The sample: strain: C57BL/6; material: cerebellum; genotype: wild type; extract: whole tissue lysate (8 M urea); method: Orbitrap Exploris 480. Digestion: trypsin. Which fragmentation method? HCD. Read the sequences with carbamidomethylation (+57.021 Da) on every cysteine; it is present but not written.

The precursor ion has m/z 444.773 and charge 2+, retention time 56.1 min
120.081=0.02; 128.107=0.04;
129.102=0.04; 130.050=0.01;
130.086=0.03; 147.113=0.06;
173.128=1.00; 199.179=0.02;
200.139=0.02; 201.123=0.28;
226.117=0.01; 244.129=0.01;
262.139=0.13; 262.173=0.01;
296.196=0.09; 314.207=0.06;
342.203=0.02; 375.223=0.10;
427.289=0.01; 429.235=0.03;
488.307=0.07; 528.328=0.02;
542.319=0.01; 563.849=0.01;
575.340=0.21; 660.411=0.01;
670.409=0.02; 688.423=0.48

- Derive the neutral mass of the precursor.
  It comes to 887.531 Da, via (m/z − 1.00728) × 2.

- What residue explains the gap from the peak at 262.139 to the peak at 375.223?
  The separation is 113.084, consistent with leucine or isoleucine (L/I) at residue mass 113.084.

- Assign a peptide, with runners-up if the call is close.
  SIISLLDK
Match probability: 0.98

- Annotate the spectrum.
  y1-H2O 129.102, y1-NH3 130.086, y1 147.113, a2 173.128, b2 201.123, y2-H2O 244.129, y2 262.139, b3-H2O 296.196, b3 314.207, int LLD 342.203, y3 375.223, int IISL 427.289, int SLLD 429.235, y4 488.307, y5 575.340, y6-H2O 670.409, y6 688.423